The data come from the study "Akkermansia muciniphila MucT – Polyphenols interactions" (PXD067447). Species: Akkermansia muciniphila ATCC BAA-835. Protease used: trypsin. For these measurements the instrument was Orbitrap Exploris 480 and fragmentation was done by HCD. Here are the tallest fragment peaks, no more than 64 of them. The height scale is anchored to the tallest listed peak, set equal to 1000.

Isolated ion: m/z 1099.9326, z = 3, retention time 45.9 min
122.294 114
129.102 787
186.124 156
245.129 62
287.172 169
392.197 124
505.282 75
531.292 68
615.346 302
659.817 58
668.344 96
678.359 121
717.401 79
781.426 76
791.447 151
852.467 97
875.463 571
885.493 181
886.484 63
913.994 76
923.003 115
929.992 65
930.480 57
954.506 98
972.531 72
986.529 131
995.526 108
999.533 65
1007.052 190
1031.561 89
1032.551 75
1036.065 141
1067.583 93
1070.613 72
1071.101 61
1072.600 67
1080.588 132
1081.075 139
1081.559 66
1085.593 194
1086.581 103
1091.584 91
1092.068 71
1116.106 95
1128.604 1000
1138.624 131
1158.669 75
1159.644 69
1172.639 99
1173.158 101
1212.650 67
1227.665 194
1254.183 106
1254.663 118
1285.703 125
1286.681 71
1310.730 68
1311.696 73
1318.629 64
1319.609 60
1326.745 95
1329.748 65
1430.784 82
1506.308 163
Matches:
- TGKPFFLYLAFPAPHGNLVVPGVPYPSGGGLK (0.99)
Formula: C161H237N37O38
Mass error: +0.3 ppm
Intensity explained: 71%
Backbone bonds with an ion: 16 of 31
From protein: Sulfatase (Amuc_0451, B2UNH7)
Protein positions: 239-270
Precursor neutral mass: 3296.776 Da
Assignments: 1128.604 -> y12, 129.102 -> y1-H2O, 875.463 -> y9, 615.346 -> y7, 1085.593 -> b20(2+), 1227.665 -> y13, 1007.052 -> y21(2+), 287.172 -> b3, 1506.308 -> y29(2+), 186.124 -> internal-GK, 791.447 -> b7, 1036.065 -> b19(2+), 1080.588 -> y22(2+), 986.529 -> b18(2+), 1138.624 -> b10, 1285.703 -> b11, 392.197 -> internal-PFF, 678.359 -> b6, 923.003 -> y19(2+), 1254.183 -> y25(2+), 1172.639 -> y24(2+), 954.506 -> b8, 668.344 -> internal-PFFLY, 1326.745 -> y14, 1116.106 -> y23(2+), 1067.583 -> b9, 1031.561 -> y11, 913.994 -> y19-H2O(2+), 781.426 -> internal-PFFLYL, 505.282 -> internal-PFFL, 531.292 -> b5, 1310.730 -> y26(2+), 929.992 -> b17(2+), 245.129 -> internal-PF